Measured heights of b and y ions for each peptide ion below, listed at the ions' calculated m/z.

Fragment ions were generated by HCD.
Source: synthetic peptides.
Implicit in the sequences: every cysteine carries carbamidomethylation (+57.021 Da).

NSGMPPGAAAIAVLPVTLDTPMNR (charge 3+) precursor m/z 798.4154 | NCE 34
1143.583 ... 999 = y10 | 618.303 ... 418 = y5 | 259.104 ... 365 = b3 | 202.082 ... 318 = b2 | 947.461 ... 273 = y8 | 175.119 ... 194 = y1
733.330 ... 189 = y6 | 517.255 ... 147 = y4 | 854.383 ... 136 = b10 | 1002.551 ... 121 = y20(2+) | 1256.667 ... 120 = y11 | 1046.530 ... 119 = y9
846.414 ... 118 = y7 | 1038.504 ... 114 = b12 | 390.144 ... 84 = b4 | 1137.572 ... 79 = b13 | 572.295 ... 65 = y10(2+) | 1426.772 ... 49 = y13
1355.735 ... 44 = y12 | 967.467 ... 31 = b11 | 712.308 ... 22 = b8

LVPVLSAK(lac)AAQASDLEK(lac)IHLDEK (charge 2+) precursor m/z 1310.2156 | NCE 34
641.325 ... 999 = y5 | 310.213 ... 852 = b3 | 1668.844 ... 430 = y14 | 1739.881 ... 377 = y15 | 1398.711 ... 375 = y11 | 754.409 ... 339 = y6
1469.748 ... 311 = y12 | 954.525 ... 277 = y7 | 1196.652 ... 251 = y9 | 522.365 ... 199 = b5 | 504.266 ... 191 = y4 | 213.160 ... 161 = b2
1204.139 ... 154 = y21(2+) | 409.281 ... 149 = b4 | 1939.997 ... 146 = y16 | 391.182 ... 143 = y3 | 1597.807 ... 141 = y13 | 880.550 ... 121 = b8
276.155 ... 113 = y2 | 1083.568 ... 109 = y8 | 609.397 ... 105 = b6 | 147.113 ... 103 = y1

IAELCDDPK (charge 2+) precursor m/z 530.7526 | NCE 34
244.166 ... 999 = y2 | 947.414 ... 469 = y8 | 876.377 ... 392 = y7 | 185.128 ... 390 = b2 | 147.113 ... 281 = y1 | 747.334 ... 218 = y6
634.250 ... 163 = y5 | 359.193 ... 71 = y3 | 474.219 ... 69 = y4 | 314.171 ... 61 = b3 | 427.255 ... 12 = b4

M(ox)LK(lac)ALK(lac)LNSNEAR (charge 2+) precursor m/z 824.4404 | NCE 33
1187.638 ... 999 = y10 | 1003.517 ... 696 = y8 | 1116.601 ... 671 = y9 | 461.243 ... 559 = b3 | 803.401 ... 545 = y7 | 1387.754 ... 392 = y11
690.317 ... 368 = y6 | 532.280 ... 202 = b4 | 175.119 ... 184 = y1 | 246.156 ... 122 = y2 | 576.274 ... 88 = y5 | 261.127 ... 67 = b2
645.364 ... 65 = b5 | 489.242 ... 61 = y4 | 375.199 ... 31 = y3 | 1500.838 ... 28 = y12

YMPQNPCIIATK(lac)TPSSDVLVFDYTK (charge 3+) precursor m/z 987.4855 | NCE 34
1370.684 ... 999 = y12 | 1399.193 ... 999 = y24(2+) | 673.319 ... 595 = y5 | 885.472 ... 324 = y7 | 772.388 ... 314 = y6 | 411.224 ... 271 = y3
1471.731 ... 252 = y13 | 526.251 ... 224 = y4 | 1273.631 ... 223 = y11 | 1186.599 ... 195 = y10 | 984.540 ... 194 = y8 | 248.160 ... 158 = y2
685.846 ... 125 = y12(2+) | 1099.567 ... 123 = y9 | 988.958 ... 106 = b17(2+) | 147.113 ... 105 = y1 | 295.111 ... 80 = b2 | 634.265 ... 79 = b5
736.369 ... 38 = y13(2+) | 1671.848 ... 33 = y14 | 520.222 ... 23 = b4